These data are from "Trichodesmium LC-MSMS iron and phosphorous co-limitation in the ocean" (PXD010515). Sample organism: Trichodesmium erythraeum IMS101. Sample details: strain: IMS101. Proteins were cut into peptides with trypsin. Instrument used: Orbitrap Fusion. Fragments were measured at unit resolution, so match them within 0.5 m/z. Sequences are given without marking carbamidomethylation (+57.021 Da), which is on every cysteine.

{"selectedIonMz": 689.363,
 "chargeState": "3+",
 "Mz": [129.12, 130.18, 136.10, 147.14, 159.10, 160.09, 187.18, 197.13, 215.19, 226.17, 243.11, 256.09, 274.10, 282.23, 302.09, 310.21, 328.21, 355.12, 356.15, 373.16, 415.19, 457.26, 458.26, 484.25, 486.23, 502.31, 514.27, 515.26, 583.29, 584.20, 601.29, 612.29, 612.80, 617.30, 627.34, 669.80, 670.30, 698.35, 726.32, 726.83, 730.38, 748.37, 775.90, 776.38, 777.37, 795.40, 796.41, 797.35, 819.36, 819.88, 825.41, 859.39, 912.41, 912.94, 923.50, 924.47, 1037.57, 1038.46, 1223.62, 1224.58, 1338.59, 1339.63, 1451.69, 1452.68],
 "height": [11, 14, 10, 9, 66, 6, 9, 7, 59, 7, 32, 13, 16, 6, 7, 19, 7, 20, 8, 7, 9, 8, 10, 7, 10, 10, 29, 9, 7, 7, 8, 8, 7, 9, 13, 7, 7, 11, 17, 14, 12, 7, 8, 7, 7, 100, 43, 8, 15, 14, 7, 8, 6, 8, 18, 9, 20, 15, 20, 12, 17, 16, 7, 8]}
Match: LEWSVLDWNKPAIGFYK
Chance of being right: 0.99
Modified residues: none
Theoretical neutral mass: 2065.0673 Da
Explained intensity: 66%
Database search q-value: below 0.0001
Protein: GCN5-related N-acetyltransferase (Tery_4425, Q10WG1)
Location: 128-144
Protein's organism: Trichodesmium erythraeum
Observed mass: 2065.067 Da
Peak assignments:
| m/z | ion |
|---|---|
| 147.14 | y1 |
| 310.21 | y2 |
| 457.26 | y3 |
| 514.27 | y4 |
| 627.34 | y5 |
| 698.35 | y6 |
| 795.40 | y7 |
| 923.50 | y8 |
| 1037.57 | y9 |
| 1223.62 | y10 |
| 612.29 | y10++ |
| 1338.59 | y11 |
| 669.80 | y11++ |
| 1451.69 | y12 |
| 726.32 | y12++ |
| 775.90 | y13++ |
| 819.36 | y14++ |
| 912.94 | y15++ |
| 243.11 | b2 |
| 129.12 | y1-H2O |
| 825.41 | b7-H2O |
| 215.19 | a2 |
| 136.10 | imm. Y |
| 159.10 | imm. W |
| 796.41 | y7 iso1 |
| 924.47 | y8 iso1 |
| 1038.46 | y9 iso1 |
| 1224.58 | y10 iso1 |
| 1339.63 | y11 iso1 |